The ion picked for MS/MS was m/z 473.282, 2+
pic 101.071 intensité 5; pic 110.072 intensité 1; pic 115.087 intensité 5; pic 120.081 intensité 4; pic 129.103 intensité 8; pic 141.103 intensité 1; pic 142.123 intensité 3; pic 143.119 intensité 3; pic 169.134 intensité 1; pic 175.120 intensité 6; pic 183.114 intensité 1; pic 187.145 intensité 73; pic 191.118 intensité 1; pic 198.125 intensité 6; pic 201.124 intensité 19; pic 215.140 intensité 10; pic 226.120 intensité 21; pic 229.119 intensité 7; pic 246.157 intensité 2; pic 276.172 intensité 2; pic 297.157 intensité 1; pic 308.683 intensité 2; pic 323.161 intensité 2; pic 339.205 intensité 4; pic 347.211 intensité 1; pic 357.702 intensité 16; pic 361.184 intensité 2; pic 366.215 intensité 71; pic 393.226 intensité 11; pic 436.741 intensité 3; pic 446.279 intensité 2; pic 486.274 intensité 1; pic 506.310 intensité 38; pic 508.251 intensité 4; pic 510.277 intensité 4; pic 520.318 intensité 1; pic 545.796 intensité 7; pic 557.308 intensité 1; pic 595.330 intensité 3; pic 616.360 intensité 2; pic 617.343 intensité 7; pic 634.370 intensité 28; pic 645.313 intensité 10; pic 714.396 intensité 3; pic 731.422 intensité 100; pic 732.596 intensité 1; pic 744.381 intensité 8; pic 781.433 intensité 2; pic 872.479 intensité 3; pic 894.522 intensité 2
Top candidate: TIPQIFAR 65%; else TIPQLFAR 35%
Observed mass: 944.549 Da
Annotation (top candidate): [(101.071, "Q immonium"), (120.081, "F immonium"), (175.120, "y1+"), (187.145, "a2+"), (198.125, "internal PQ-CO"), (215.140, "b2+"), (226.120, "internal PQ"), (246.157, "y2+"), (339.205, "internal IPQ"), (357.702, "y6-NH3++"), (366.215, "y6++"), (393.226, "y3+"), (486.274, "internal PQIF"), (506.310, "y4+"), (557.308, "internal PQIFA"), (617.343, "y5-NH3+"), (634.370, "y5+"), (714.396, "y6-NH3+"), (731.422, "y6+")]
Another precursor seems to contribute: DLVAFKVHFGER, 3+, precursor 473.26. Ions: b2+ 229.119, y3+ 361.184, y4+ 508.251, y5+ 645.313, y6+ 744.381, y7+ 872.479

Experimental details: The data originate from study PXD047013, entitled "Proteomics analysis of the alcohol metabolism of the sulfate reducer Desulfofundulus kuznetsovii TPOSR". Species of origin: Desulfofundulus sp. TPOSR. The sample: strain: TPOSR (DSM 110707); genome: GCF_011393055.1; material: cells; treatment: lactate (20 mM) as electron donor; time: mid-exponential phase. Enzyme used for proteolysis: trypsin. Fragmentation by HCD; spectra measured on Orbitrap Exploris 480.